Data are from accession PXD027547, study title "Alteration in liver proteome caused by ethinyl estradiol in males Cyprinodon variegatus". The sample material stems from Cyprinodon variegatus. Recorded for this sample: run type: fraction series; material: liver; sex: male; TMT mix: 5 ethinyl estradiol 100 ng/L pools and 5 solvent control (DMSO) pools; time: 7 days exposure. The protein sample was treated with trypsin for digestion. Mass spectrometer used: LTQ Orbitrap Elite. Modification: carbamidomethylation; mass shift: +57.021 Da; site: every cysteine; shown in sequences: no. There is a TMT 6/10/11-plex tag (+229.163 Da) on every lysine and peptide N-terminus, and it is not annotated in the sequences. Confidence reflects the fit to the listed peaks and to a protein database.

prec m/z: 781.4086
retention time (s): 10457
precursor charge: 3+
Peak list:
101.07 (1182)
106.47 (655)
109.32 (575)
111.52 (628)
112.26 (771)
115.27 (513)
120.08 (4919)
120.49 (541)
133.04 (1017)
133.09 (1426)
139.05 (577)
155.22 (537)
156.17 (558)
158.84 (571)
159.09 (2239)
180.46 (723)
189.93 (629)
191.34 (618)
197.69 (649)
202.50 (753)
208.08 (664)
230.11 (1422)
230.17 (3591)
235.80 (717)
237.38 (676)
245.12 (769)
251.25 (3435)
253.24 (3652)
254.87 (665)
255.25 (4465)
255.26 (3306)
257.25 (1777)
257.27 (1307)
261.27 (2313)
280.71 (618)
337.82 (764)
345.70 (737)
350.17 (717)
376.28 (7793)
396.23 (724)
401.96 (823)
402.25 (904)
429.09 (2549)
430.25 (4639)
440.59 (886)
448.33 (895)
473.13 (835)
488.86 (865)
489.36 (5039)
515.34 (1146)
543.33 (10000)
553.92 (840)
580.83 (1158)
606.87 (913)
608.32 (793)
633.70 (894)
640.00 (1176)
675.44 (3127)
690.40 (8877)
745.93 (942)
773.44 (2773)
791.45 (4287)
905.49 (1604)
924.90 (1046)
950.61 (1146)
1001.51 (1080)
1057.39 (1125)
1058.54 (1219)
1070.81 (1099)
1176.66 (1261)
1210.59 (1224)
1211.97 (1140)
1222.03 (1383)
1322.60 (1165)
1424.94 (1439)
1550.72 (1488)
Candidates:
1. AEIFTQSCSALDDWLK [very strong, 99%]
PTMs: only the fixed ones
Elemental formula: C99[13C]8H166N22[15N]2O32S
Precursor error: +0.4 ppm
Bond coverage: 8 of 15
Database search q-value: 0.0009
Protein match: Spectrin beta chain (A0A3Q2GIH4)
Organism: Cyprinodon variegatus
Precursor neutral mass: 2341.204 Da
Peak labels:
* 101.07 = Q immonium
* 120.08 = F immonium
* 133.04 = C(cam) immonium
* 159.09 = W immonium
* 230.11 = internal TQ
* 230.17 = tag ion
* 376.28 = y(1)
* 402.25 = a(2)
* 430.25 = b(2)
* 489.36 = y(2)
* 515.34 = a(3)
* 543.33 = b(3)
* 675.44 = y(3)
* 690.40 = b(4)
* 773.44 = b(5)-H2O
* 791.45 = b(5)
* 905.49 = y(5)